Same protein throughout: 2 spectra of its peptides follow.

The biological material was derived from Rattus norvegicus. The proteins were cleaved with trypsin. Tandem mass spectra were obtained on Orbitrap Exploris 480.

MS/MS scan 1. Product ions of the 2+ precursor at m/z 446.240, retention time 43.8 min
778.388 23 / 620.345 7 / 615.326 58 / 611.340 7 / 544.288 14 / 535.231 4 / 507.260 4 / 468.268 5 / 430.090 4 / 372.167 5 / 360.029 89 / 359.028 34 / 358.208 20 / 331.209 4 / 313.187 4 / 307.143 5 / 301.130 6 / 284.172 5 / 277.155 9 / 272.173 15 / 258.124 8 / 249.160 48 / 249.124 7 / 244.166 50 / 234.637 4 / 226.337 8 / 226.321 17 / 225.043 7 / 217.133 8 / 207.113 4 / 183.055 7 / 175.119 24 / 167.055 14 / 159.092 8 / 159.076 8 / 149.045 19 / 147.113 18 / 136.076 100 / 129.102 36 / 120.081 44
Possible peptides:
1. LYAWNPK | almost certain
Annotation: 129.102 y1-H2O | 136.076 immonium Y | 147.113 y1 | 159.092 immonium W | 244.166 y2 | 249.160 a2 | 258.124 internal AW | 277.155 b2 | 301.130 internal WN | 358.208 y3 | 372.167 internal AWN | 535.231 internal YAWN | 544.288 y4 | 615.326 y5 | 778.388 y6

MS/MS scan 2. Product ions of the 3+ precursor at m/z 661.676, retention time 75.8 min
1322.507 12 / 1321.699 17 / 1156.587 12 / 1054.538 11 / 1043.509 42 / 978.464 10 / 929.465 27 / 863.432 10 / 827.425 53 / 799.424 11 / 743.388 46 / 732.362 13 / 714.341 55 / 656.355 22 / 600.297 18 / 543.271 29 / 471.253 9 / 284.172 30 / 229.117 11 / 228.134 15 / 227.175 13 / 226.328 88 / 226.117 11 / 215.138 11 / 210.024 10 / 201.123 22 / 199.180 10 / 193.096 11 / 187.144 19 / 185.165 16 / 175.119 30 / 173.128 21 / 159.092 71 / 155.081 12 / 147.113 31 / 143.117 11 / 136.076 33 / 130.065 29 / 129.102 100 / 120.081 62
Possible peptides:
1. KNDIENILNWSIMQHK | almost certain
Annotation: 129.102 y1-H2O | 147.113 y1 | 159.092 immonium W | 173.128 internal SI-CO | 199.180 internal IL-CO | 201.123 internal SI | 226.117 b2-NH3 | 227.175 internal IL | 228.134 internal NI | 229.117 internal DI | 284.172 y2 | 471.253 b4 | 543.271 y4 | 600.297 b5 | 656.355 y5 | 714.341 b6 | 743.388 y6 | 827.425 b7 | 929.465 y7 | 1043.509 y8 | 1156.587 y9

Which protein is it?
Cytoplasmic aconitate hydratase (Aco1, Q63270).

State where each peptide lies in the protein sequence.
KNDIENILNWSIMQHK (57-72), LYAWNPK (633-639).

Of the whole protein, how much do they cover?
In residues: 23 of 889, or 3%.